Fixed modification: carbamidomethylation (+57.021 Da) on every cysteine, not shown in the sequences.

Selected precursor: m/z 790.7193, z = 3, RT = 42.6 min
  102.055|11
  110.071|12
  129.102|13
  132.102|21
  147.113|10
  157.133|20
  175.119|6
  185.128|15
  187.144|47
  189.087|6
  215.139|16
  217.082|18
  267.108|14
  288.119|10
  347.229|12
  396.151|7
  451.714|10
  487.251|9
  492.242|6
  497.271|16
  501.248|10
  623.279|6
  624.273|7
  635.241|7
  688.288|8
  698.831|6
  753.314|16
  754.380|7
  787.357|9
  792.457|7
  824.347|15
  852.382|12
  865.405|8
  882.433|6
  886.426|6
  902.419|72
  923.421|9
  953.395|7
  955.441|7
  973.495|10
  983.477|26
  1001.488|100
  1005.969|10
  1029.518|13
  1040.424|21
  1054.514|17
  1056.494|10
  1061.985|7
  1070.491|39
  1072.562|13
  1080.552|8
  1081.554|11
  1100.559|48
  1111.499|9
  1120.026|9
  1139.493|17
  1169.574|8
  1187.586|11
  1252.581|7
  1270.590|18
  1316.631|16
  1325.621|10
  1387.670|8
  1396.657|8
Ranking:
1. TIETRDGEVVSEATQQQ[Deamidated]HEVL - 50%
2. TIETRDGEVVSEATQQ[Deamidated]QHEVL - 45%
Protein: Desmin (DES, P17661) | Residues: 450-470 | Measured neutral mass: 2369.136 Da
Peak identities, taking the likeliest candidate: 132.102 y1, 497.271 y4, 882.433 y7, 983.477 y8, 492.242 y8^2, 1054.514 y9, 1270.590 y11, 215.139 b2, 902.419 b8, 451.714 b8^2, 1001.488 b9, 501.248 b9^2, 1100.559 b10, 1187.586 b11, 1316.631 b12, 1387.670 b13, 1005.969 b18^2, 1070.491 b19^2, 1120.026 b20^2, 865.405 y7-NH3, 1252.581 y11-H2O, 1169.574 b11-H2O, 1061.985 b19-NH3^2, 187.144 a2, 973.495 a9, 1072.562 a10, 189.087 int. SE-CO, 217.082 int. SE, 267.108 int. Q[Deamidated]H, 288.119 int. SEA, 396.151 int. Q[Deamidated]HE, 102.055 Imm-E, 110.071 Imm-H

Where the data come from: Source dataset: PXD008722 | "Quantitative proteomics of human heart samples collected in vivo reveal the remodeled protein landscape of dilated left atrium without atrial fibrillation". Sample from Homo sapiens. The protease here was trypsin. Fragment spectra were generated by HCD and measured on Q Exactive.